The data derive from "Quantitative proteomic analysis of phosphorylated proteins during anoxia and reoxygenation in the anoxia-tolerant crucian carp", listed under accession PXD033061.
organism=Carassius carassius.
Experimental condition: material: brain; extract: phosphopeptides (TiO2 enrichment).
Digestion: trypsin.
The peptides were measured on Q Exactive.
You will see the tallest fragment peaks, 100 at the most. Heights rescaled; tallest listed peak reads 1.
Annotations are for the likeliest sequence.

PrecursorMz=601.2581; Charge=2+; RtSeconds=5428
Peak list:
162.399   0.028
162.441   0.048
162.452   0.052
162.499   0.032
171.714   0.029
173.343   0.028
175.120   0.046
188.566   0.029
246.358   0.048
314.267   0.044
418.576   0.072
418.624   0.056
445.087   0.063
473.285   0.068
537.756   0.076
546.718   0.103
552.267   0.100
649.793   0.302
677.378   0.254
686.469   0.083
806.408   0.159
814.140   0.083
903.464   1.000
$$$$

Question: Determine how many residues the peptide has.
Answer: Residue count: 10.

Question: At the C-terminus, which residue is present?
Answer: Residue: arginine (R).

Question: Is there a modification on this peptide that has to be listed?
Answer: Yes, modified as follows: phosphorylation on S1.

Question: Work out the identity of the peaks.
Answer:
175.120 → y1 +R
473.285 → y4 +ALN
677.378 → y6 +GF
806.408 → y7 +E
903.464 → y8 +P
552.267 → prec-H3PO4++

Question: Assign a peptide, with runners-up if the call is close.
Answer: S(ph)MPEGFALNR
Certainty: confident

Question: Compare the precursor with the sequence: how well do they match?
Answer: Against the calculated m/z of 601.2572, the error is +1.5 ppm.

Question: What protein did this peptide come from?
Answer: Signal-induced proliferation-associated 1-like protein 1 isoform X1 (LOC113063071, A0A6P6LX21, Carassius auratus), residues 1179 to 1188.

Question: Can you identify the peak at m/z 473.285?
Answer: The annotation at m/z 473.285 is y4, which stands for the last 4 residues (ALNR), charge 1+.

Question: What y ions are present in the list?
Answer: y1, y4, y6, y7 and y8.